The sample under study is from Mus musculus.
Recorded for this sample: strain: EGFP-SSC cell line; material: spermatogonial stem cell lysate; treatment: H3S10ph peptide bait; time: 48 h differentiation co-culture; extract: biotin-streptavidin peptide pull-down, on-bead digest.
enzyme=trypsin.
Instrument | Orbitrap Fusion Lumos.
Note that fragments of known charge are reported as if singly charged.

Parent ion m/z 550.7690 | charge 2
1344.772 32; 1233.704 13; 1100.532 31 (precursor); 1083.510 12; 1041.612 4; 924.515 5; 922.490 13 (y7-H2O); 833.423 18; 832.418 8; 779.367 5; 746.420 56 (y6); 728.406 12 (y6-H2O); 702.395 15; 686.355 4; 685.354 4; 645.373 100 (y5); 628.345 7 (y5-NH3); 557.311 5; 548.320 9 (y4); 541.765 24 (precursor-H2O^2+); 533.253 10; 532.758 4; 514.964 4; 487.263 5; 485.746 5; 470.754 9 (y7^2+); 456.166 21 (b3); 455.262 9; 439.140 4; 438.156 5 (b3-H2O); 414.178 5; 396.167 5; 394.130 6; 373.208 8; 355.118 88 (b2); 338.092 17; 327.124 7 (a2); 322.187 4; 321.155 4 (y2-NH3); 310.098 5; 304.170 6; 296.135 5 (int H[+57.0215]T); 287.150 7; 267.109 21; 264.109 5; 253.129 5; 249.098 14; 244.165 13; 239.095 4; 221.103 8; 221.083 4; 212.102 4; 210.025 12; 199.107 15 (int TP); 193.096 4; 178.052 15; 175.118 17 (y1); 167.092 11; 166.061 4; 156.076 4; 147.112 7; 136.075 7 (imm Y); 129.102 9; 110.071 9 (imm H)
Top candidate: C[+57.0215]H[+57.0215]TPPLYR, probability 90%
Molecular formula: C48H73N15O13S
Calculated mass: 1099.5233 Da
Matched intensity: 54%
Bond coverage: 5 of 7
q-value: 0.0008
Source protein: Large ribosomal subunit protein eL20 (Rpl18a, P62717)
Protein positions: 22-29
Precursor neutral mass: 1099.523 Da
Order not fixed by the main ion series: P5-Y7